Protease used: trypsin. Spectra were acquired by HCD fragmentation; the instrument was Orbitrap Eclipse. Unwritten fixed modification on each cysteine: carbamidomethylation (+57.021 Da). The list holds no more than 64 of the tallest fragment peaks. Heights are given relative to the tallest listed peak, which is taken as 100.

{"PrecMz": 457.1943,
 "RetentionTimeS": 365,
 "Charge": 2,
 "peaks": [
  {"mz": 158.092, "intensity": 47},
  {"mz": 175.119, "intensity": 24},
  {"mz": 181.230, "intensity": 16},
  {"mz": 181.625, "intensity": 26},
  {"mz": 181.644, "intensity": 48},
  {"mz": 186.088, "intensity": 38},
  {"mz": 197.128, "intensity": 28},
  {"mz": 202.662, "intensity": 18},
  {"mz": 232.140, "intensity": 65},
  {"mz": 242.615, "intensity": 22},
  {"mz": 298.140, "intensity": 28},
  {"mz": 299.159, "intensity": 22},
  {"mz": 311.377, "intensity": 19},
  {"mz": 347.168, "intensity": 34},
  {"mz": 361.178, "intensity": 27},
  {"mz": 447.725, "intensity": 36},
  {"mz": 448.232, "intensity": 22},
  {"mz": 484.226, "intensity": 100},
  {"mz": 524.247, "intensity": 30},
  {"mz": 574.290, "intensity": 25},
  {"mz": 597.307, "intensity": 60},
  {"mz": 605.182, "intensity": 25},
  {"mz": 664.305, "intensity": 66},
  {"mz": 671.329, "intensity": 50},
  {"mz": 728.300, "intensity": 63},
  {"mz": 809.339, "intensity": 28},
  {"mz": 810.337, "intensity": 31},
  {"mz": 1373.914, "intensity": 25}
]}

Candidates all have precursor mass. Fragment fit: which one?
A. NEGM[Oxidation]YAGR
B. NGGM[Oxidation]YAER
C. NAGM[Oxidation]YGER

Which one? C, NAGM[Oxidation]YGER. Matching the b and y ions to the spectrum gives 2 for A, 1 for B and 5 for C.

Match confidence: secure
Labelled peaks: a2 158.092, y1 175.119, b2 186.088, y3 361.178, y4 524.247, y6-CH4SO 664.305, y6 728.300